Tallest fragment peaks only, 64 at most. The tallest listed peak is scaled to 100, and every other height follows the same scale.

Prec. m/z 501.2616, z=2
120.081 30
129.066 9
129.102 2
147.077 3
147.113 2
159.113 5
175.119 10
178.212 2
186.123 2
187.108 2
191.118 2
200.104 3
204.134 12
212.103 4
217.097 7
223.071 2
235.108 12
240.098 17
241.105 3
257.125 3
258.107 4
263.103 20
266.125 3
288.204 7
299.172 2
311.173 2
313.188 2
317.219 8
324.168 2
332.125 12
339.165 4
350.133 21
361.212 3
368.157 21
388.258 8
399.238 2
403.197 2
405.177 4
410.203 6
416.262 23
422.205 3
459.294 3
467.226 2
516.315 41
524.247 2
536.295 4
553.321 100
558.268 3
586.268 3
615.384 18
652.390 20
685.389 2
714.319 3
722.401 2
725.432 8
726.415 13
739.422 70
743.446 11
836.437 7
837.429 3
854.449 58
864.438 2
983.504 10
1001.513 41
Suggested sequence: FDSVHQIR, probability 99%
Calculated monoisotopic mass: 1000.5090 Da
Explained intensity: 65%
Bonds covered: 7 of 7
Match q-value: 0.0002
Protein match: Phosphomannomutase (LOC113508098, A0A7E5X131)
Position in protein: 149-156
Peak labels: 175.119: y1, 288.204: y2, 416.262: y3, 553.321: y4, 652.390: y5, 739.422: y6, 854.449: y7, 263.103: b2, 350.133: b3, 586.268: b5, 714.319: b6, 399.238: y3-NH3, 536.295: y4-NH3, 722.401: y6-NH3, 361.212: y6-H2O++, 836.437: y7-H2O, 837.429: y7-NH3, 332.125: b3-H2O, 235.108: a2, 558.268: a5, 1001.513: parent, 159.113: SV-CO internal, 187.108: SV internal, 266.125: HQ internal, 324.168: SVH internal, 120.081: imm. F

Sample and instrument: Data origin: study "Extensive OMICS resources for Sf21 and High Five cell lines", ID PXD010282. Species in the dataset: Spodoptera frugiperda and Trichoplusia ni. The digesting enzyme was trypsin. These are deconvoluted peaks, so an ion of higher charge, the precursor included, can appear at its 1+ m/z.